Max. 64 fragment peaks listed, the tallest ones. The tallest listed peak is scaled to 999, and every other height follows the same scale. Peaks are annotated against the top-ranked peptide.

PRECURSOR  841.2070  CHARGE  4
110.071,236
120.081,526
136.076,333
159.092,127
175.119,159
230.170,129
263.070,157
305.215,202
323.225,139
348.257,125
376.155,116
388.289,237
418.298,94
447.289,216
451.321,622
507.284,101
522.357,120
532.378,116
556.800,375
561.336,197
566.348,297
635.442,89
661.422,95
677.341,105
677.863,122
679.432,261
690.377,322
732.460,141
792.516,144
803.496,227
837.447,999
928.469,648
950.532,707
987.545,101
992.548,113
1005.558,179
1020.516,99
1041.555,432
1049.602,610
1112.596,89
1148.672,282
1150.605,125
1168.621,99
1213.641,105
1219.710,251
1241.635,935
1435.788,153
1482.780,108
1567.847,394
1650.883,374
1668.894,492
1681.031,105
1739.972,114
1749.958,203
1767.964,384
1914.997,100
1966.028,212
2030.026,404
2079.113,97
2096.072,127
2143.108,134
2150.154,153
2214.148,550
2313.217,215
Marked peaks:
* 175.119 = y1 +R
* 561.336 = y5
* 690.377 = y6 +E
* 837.447 = y7 +F
* 950.532 = y8 +L
* 1049.602 = y9 +V
* 1148.672 = y10 +V
* 1219.710 = y11 +A
* 532.378 = b2 +VK[TMTpro]
* 661.422 = b3 +E
* 1020.516 = b6 +DED
* 1567.847 = b8 +DK[TMTpro]
* 1668.894 = b9 +T
* 1767.964 = b10 +V
* 1914.997 = b11 +M[Oxidation]
* 2030.026 = b12 +D
* 677.341 = b12+++
* 2143.108 = b13 +L
* 2214.148 = b14 +A
* 2313.217 = b15 +V
* 1650.883 = b9-H2O
* 1749.958 = b10-H2O
* 1966.028 = b12-CH4SO
* 2079.113 = b13-CH4SO
* 2150.154 = b14-CH4SO
* 1739.972 = a10
* 263.070 = internal M[Oxidation]D
* 376.155 = internal M[Oxidation]DL
* 120.081 = imm(F)
* 305.215 = whole tag
Sequence: VK[TMTpro]EDEDDK[TMTpro]TVM[Oxidation]DLAVVLFETATLR
Chance of being right: 0.99
PTMs: a TMTpro tag on K2, a TMTpro tag on K8 and oxidation on M11; Calculated monoisotopic mass: 3360.7984 Da; Error: +0.2 ppm; Bonds covered: 16 of 23; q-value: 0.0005; Organism: Rattus norvegicus; Precursor neutral mass: 3360.799 Da; Stretches of unproven order: V1-K2, D4-D6, D7-K8, T20-L23

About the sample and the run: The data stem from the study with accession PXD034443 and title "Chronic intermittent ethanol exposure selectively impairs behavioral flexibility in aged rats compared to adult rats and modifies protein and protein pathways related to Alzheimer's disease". The material is from Rattus norvegicus. Recorded for this sample: material: hippocampus; time: young adult (8 weeks old at start); tmt mix: ethanol gavage and water gavage rats; fraction: 1. Proteins were cut into peptides with trypsin. The peptides were measured on Q Exactive HF.